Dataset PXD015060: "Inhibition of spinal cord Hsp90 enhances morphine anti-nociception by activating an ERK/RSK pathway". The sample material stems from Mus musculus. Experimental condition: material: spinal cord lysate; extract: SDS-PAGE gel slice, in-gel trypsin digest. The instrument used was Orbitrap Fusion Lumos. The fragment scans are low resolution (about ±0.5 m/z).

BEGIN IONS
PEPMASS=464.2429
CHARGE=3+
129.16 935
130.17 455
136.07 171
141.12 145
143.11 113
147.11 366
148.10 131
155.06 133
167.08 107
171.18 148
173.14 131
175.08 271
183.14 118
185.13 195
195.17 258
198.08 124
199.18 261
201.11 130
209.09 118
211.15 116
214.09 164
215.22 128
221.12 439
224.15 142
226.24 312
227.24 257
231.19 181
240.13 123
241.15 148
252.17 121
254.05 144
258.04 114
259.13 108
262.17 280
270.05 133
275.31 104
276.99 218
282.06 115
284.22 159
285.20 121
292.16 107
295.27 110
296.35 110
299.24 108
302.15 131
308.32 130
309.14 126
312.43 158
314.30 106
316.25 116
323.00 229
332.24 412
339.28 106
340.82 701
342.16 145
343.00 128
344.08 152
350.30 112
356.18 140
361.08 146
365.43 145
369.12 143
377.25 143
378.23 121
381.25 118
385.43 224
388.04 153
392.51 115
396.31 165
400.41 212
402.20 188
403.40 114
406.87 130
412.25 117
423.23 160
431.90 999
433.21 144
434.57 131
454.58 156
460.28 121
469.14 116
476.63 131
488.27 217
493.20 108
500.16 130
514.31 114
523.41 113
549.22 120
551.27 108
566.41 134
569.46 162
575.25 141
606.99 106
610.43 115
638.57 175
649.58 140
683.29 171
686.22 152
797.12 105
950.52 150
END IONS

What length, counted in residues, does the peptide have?
12 amino acid residues.

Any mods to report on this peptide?
Yes, it bears oxidation on M4.

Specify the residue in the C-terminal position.
Lysine, written K.

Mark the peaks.
y1-18 = 129.16, y1 = 147.11, y2 = 262.17, y6(2+) = 342.16, b3 = 377.25, y4 = 431.90, y5 = 569.46, y6 = 683.29

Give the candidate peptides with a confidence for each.
KTFM[+15.9949]ALNHGLDK
Confidence: secure

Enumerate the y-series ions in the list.
y1, y2, y4, y5 and y6.